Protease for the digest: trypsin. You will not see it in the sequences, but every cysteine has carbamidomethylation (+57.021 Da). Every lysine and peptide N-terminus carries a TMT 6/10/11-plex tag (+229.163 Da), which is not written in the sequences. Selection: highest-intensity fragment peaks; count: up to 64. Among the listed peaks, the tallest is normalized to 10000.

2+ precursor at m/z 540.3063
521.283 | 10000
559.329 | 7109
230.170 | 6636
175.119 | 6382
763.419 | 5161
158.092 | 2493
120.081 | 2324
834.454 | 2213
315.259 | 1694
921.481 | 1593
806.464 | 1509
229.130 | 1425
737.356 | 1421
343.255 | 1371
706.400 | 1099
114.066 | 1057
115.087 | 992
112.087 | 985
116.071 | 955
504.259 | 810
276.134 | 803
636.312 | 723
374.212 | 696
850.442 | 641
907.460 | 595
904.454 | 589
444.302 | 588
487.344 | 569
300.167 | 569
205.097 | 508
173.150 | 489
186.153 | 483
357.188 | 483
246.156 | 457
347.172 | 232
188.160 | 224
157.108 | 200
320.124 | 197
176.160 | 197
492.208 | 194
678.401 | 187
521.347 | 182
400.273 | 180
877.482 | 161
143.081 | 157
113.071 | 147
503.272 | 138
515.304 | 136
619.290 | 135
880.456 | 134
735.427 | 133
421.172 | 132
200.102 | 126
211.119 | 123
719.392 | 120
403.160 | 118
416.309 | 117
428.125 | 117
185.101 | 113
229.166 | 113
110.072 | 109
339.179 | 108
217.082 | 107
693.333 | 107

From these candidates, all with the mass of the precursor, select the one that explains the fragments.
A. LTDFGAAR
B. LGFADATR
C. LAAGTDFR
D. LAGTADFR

Choice A (LTDFGAAR).

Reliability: almost certain
Fragment assignments: 175.12 y1, 246.16 y2, 374.21 y4, 521.28 y5, 636.31 y6, 737.36 y7, 343.26 b1, 444.30 b2, 559.33 b3, 706.40 b4, 763.42 b5, 834.45 b6, 157.11 y1-H2O, 158.09 y1-NH3, 229.13 y2-NH3, 300.17 y3-NH3, 357.19 y4-NH3, 504.26 y5-NH3, 315.26 a1, 416.31 a2, 678.40 a4, 735.43 a5, 806.46 a6, 115.09 AA-CO internal, 143.08 AA internal, 200.10 GAA internal, 205.10 FG internal, 217.08 TD internal, 276.13 FGA internal, 320.12 DFG internal, 347.17 FGAA internal, 421.17 TDFG internal, 112.09 immonium R-NH3, 120.08 immonium F, 230.17 intact tag